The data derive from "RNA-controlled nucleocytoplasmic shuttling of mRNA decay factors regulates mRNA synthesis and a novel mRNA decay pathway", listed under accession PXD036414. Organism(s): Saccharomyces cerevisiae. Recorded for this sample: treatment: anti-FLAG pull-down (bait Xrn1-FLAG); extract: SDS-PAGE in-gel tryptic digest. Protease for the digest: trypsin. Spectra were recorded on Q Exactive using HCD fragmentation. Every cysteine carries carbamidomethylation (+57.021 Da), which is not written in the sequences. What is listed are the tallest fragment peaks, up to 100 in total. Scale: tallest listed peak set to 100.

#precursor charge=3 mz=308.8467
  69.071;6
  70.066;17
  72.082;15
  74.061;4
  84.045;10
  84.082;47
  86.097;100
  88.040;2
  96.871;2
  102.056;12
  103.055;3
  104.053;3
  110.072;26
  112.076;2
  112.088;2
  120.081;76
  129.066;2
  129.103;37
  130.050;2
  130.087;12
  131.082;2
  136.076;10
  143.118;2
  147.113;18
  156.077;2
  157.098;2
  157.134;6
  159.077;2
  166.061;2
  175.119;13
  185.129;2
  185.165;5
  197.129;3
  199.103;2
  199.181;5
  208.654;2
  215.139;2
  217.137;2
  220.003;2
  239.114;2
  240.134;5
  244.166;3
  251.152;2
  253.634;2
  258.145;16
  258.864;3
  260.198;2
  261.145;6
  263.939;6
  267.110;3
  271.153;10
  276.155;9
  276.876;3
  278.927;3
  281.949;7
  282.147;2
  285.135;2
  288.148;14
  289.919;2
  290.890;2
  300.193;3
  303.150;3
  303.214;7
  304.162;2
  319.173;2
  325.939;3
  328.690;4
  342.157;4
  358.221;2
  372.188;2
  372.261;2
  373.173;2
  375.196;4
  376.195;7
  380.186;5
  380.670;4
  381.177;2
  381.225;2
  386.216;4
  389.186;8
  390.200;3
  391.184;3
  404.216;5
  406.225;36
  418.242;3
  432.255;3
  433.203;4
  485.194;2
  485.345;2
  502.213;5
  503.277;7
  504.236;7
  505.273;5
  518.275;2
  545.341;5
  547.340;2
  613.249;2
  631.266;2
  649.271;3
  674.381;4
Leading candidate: LHELREK (98%)
Mods: none
Matched intensity: 49%
Measured neutral mass: 923.518 Da
Order not shown by the fragments: none
Fragment annotation: 147.113 = y1 | 74.061 = y1^2 | 276.155 = y2 | 432.255 = y3 | 545.341 = y4 | 674.381 = y5 | 406.225 = y6^2 | 271.153 = y6^3 | 251.152 = b2 | 380.186 = b3 | 129.103 = y1-H2O | 130.087 = y1-NH3 | 258.145 = y2-H2O | 328.690 = y5-H2O^2 | 84.045 = E-H2O immonium | 84.082 = K-NH3 immonium | 86.097 = L/I immonium | 102.056 = E immonium | 110.072 = H immonium | 112.088 = R-NH3 immonium